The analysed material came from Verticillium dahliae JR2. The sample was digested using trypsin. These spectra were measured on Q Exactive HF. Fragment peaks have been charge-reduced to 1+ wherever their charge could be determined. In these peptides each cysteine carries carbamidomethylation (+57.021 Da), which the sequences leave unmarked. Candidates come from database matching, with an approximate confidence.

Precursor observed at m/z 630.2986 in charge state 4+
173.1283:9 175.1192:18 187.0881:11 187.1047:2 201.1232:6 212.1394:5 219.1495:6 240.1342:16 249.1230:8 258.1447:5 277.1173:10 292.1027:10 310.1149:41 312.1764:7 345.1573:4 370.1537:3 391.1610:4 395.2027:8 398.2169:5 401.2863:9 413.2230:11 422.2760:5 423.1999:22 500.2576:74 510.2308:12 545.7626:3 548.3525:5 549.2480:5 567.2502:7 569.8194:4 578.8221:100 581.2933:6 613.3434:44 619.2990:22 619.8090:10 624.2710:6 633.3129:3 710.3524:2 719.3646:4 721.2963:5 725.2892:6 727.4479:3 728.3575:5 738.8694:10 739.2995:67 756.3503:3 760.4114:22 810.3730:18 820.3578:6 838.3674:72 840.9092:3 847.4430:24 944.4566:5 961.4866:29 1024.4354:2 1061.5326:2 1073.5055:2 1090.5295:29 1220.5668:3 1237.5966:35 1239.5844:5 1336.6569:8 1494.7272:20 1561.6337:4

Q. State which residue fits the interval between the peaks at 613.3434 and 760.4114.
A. The match is phenylalanine (F): gap 147.0680, residue mass 147.0684.

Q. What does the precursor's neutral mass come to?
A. By the relation M = (m/z − 1.00728) × 4, M is 2517.165 Da.

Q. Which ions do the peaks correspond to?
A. [(175.12, "y1 +R"), (312.18, "y2 +H"), (413.22, "y3 +T"), (500.26, "y4 +S"), (613.34, "y5 +I"), (760.41, "y6 +F"), (847.44, "y7 +S"), (961.49, "y8 +N"), (1090.53, "y9 +E"), (545.76, "y9++"), (1237.60, "y10 +F"), (619.30, "y10++"), (1336.66, "y11 +V"), (719.36, "y12++ +T"), (1494.73, "y13 +G"), (840.91, "y14++ +W"), (310.11, "b3 +GDH"), (423.20, "b4 +I"), (510.23, "b5 +S"), (567.25, "b6 +G"), (624.27, "b7 +G"), (739.30, "b8 +D"), (370.15, "b8++"), (838.37, "b9 +V"), (1024.44, "b10 +W"), (944.46, "y8-NH3"), (1073.51, "y9-NH3"), (1220.57, "y10-NH3"), (710.35, "y12-H2O++"), (738.87, "y13-H2O++"), (292.10, "b3-H2O"), (549.25, "b6-H2O"), (721.30, "b8-H2O"), (820.36, "b9-H2O"), (395.20, "a4"), (810.37, "a9"), (173.13, "internal IS-CO"), (201.12, "internal IS"), (240.13, "internal ISG-H2O"), (249.12, "internal FE-CO"), (258.14, "internal ISG"), (277.12, "internal FE"), (345.16, "internal WGT"), (391.16, "internal FEN")]

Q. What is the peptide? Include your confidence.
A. GDHISGGDVWGTVFENSFISTHR
Assignment confidence: very high, 99%
Other possibilities: nothing close

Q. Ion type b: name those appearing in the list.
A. b3, b4, b5, b6, b7, b8, b9 and b10.